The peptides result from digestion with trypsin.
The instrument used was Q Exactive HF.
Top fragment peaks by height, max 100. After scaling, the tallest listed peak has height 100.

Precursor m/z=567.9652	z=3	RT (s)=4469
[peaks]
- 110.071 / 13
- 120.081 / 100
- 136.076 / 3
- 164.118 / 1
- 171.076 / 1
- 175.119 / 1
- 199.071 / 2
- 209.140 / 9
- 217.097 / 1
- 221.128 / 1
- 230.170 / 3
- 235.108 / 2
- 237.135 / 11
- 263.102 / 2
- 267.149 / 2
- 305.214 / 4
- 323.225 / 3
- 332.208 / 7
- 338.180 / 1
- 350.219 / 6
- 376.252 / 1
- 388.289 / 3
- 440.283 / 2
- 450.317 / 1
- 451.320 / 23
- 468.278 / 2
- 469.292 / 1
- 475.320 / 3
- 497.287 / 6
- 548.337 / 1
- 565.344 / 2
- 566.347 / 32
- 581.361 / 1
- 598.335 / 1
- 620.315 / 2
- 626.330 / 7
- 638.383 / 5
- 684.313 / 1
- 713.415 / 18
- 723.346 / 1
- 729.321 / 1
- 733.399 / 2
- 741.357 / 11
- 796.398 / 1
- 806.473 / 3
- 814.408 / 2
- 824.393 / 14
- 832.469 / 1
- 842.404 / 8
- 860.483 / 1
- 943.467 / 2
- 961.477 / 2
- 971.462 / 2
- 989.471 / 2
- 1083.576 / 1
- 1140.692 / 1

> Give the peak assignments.
* 120.081 = imm. F
* 566.347 = y2
* 451.320 = y1
* 713.415 = y3
* 824.393 = b7-18
* 110.071 = imm. H
* 237.135 = b2
* 741.357 = b6
* 209.140 = a2
* 842.404 = b7
* 332.208 = b3-18
* 626.330 = b5
* 350.219 = b3
* 497.287 = b4
* 305.214 = whole tag
* 814.408 = a7
* 989.471 = b8
* 971.462 = b8-18
* 235.108 = internal FD-28
* 961.477 = a8
* 263.102 = internal FD
* 469.292 = a4
* 860.483 = y4
* 548.337 = y2-18
* 723.346 = b6-18
* 598.335 = a5

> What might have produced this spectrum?
- HVLFEDTFFDK(tmtpro) 0.99

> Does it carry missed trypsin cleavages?
Missed cleavages: none.

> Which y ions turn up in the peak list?
y1, y2, y3 and y4.